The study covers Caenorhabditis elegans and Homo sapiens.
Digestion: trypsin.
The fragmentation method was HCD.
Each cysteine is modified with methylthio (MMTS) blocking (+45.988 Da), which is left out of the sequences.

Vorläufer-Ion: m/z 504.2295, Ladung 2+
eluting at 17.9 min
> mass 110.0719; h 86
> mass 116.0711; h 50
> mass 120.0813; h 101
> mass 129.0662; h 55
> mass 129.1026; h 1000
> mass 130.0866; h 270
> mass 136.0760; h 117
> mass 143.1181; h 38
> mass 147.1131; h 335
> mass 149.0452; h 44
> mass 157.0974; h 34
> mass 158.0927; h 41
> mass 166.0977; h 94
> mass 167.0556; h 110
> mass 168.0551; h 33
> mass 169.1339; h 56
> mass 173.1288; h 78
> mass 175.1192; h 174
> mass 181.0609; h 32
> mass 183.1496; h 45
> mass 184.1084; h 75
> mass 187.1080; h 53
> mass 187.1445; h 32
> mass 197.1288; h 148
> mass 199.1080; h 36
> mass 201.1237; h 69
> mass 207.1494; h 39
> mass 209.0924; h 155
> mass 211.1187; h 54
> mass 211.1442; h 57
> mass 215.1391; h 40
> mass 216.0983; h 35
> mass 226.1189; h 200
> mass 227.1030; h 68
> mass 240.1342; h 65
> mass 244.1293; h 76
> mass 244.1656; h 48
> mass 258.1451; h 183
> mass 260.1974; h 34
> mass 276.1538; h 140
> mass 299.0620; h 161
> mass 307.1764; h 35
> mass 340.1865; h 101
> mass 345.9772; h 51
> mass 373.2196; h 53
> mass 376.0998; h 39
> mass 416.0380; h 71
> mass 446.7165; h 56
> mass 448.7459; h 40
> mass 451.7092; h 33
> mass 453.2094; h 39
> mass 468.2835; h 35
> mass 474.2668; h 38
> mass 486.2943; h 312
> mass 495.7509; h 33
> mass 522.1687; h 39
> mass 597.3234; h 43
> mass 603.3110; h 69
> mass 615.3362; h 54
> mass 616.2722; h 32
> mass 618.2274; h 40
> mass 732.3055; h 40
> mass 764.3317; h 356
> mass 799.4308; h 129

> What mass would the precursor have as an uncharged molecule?
The value is 1006.444 Da, the product of (m/z − 1.00728) and 2.

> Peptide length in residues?
8 residues long.

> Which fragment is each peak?
147.1131  y1
276.1538  y2
486.2943  y4
615.3362  y5
764.3317  y6
446.7165  y7²⁺
244.1293  b2
522.1687  b4
732.3055  b6
129.1026  y1-H2O
130.0866  y1-NH3
258.1451  y2-H2O
468.2835  y4-H2O
597.3234  y5-H2O
226.1189  b2-H2O
227.1030  b2-NH3
376.0998  b3-NH3
340.1865  int EPL

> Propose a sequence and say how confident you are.
DKCEPLEK (prob. 0.99)